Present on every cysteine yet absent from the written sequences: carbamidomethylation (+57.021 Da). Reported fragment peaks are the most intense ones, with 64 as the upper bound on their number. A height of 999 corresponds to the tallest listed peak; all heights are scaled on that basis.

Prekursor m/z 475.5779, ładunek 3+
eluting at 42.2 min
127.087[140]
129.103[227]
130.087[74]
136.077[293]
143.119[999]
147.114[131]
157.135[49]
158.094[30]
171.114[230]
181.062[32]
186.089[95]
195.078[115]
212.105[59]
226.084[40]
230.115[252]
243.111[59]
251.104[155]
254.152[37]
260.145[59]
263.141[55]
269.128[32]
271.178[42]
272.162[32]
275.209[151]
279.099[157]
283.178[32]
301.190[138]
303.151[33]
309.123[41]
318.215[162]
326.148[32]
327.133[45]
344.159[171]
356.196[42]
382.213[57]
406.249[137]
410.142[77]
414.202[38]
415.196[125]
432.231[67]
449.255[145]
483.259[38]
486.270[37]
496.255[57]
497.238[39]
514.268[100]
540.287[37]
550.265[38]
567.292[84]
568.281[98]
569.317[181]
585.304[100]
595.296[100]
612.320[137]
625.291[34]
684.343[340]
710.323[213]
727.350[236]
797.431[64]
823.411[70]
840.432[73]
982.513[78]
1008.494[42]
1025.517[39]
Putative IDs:
1. GITQNALDYMK[+43.0058]K (fairly high, 90%)
Modifications: carbamylation on K11
Elemental formula: C61H101N17O20S
Calculated monoisotopic mass: 1423.7130 Da
Mass error: -0.8 ppm
Intensity explained: 74%
Bonds covered: 10 of 11
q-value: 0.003
Measured neutral mass: 1423.712 Da
Residues whose order the peaks leave open: G1-I2
Annotated peaks:
127.087[140] none
129.103[227] y1-H2O
130.087[74] y1-NH3
136.077[293] imm. Y
143.119[999] a2
147.114[131] y1
157.135[49] none
158.094[30] int NA-CO
171.114[230] b2
181.062[32] none
186.089[95] int NA
195.078[115] none
212.105[59] int TQ-H2O
226.084[40] none
230.115[252] int TQ
243.111[59] int QN
251.104[155] int DY-CO
254.152[37] b3-H2O
260.145[59] none
263.141[55] none
269.128[32] none
271.178[42] none
272.162[32] b3
275.209[151] none
279.099[157] int DY
283.178[32] none
301.190[138] y2-NH3
303.151[33] int MK[+43.0058]
309.123[41] none
318.215[162] y2
326.148[32] int TQN-H2O
327.133[45] none
344.159[171] int TQN
356.196[42] none
382.213[57] b4-H2O
406.249[137] none
410.142[77] int DYM
414.202[38] int NALD
415.196[125] int TQNA
432.231[67] y3-NH3
449.255[145] y3
483.259[38] none
486.270[37] a5
496.255[57] b5-H2O
497.238[39] b5-NH3
514.268[100] b5
540.287[37] none
550.265[38] none
567.292[84] b6-H2O
568.281[98] b6-NH3
569.317[181] none
585.304[100] b6
595.296[100] y4-NH3
612.320[137] y4
625.291[34] none
684.343[340] none
710.323[213] y5-NH3
727.350[236] y5
797.431[64] none
823.411[70] y6-NH3
840.432[73] y6
982.513[78] none
1008.494[42] y8-NH3
1025.517[39] y8

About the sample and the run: The protease here was trypsin. MS/MS on Orbitrap Exploris 480, fragmentation by HCD.